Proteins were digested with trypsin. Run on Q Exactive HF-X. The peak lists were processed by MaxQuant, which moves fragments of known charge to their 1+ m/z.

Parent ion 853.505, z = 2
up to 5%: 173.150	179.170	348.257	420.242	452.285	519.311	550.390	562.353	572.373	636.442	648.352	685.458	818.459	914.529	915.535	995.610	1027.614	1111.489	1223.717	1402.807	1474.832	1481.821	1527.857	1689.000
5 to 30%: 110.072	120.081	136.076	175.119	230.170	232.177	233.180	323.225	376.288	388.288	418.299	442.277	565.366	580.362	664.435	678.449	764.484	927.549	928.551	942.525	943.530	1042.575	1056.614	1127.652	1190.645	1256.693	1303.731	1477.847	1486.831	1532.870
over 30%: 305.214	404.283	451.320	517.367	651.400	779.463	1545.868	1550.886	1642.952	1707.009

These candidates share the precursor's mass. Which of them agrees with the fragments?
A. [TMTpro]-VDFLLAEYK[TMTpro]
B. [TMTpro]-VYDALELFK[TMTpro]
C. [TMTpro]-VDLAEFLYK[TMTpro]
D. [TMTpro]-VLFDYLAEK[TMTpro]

Choose D, [TMTpro]-VLFDYLAEK[TMTpro]. Matching the b and y ions to the spectrum gives 5 for A, 2 for B, 3 for C and 11 for D.

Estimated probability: 99%
Fragment ions: [(120.081, "immonium F"), (136.076, "immonium Y"), (305.214, "tag ion"), (376.288, "a1"), (404.283, "b1"), (451.320, "y1"), (517.367, "b2"), (562.353, "y2-H2O"), (580.362, "y2"), (636.442, "a3"), (651.400, "y3"), (664.435, "b3"), (764.484, "y4"), (779.463, "b4"), (914.529, "a5"), (927.549, "y5"), (942.525, "b5"), (1042.575, "y6")]